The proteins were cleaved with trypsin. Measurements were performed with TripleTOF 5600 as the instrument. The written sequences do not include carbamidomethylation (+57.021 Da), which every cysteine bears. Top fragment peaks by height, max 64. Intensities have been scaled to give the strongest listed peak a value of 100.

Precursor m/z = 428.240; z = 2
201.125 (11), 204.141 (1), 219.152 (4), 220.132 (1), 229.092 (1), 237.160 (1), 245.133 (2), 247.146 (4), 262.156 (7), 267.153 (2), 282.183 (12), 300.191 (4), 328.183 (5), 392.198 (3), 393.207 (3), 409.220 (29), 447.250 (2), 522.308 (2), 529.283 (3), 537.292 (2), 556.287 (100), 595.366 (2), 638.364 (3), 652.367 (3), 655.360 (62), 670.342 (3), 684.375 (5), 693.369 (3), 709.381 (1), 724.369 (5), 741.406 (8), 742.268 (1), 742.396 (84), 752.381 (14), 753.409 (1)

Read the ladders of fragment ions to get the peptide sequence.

Precursor record: m/z 428.240 | charge 2+ | neutral mass 854.465 Da.

Reading the y ions from the C-terminus, with water plus a proton (19.018) as the start:
y2 262.156: +243.138 = perhaps D + K, or R + S (order unknown)
y3 409.220: +147.064 = F
y4 556.287: +147.067 = F
y5 655.360: +99.073 = V
y6 742.396: +87.036 = S
The last y ion falls 113.08 short of MH+, which corresponds to L/I

b series, N-terminal end first, starting from the mass of a proton (1.007):
b2 201.125: +200.118 = perhaps L/I + S, or T + V (order unknown)
b3 300.191: +99.066 = V

What the steps support is LSVFF{243.138}; they leave the rest open. Any L could be I.

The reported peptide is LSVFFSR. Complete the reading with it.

- SR: calculated 243.133, observed 243.138
The peptide's calculated mass is 854.465 Da.

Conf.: secure
Peak labels: b2 at 201.125; internal VF-CO at 219.152; internal VF at 247.146; y2 at 262.156; b3-H2O at 282.183; b3 at 300.191; y5 2+ at 328.183; y3-NH3 at 392.198; y3 at 409.220; y4 at 556.287; y5 at 655.360; y6-H2O at 724.369; y6 at 742.396